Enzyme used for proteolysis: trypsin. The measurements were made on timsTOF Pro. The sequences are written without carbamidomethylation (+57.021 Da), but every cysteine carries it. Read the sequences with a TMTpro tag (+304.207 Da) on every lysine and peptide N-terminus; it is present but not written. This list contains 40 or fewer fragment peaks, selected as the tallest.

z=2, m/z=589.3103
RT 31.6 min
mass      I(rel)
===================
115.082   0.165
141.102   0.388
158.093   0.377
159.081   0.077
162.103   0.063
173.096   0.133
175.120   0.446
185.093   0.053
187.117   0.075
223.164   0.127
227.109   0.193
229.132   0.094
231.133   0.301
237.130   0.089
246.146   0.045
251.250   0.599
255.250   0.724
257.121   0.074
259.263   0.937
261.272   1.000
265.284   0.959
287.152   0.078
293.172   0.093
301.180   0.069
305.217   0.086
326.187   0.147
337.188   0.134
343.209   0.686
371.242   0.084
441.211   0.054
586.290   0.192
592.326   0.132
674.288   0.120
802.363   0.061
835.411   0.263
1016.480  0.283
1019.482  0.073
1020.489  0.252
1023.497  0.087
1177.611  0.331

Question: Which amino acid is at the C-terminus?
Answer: R (arginine).

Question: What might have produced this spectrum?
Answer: ATDAGDPAR
Reliability: 99%
Alternative assignments: n/a

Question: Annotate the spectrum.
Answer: 158.093 y1-NH3, 175.120 y1, 229.132 y2-NH3, 305.217 whole tag, 326.187 y3-NH3, 343.209 y3, 441.211 y4-NH3, 586.290 y6, 592.326 b3, 802.363 y8, 835.411 b6, 1177.611 precursor

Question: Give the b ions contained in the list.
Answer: b3 and b6.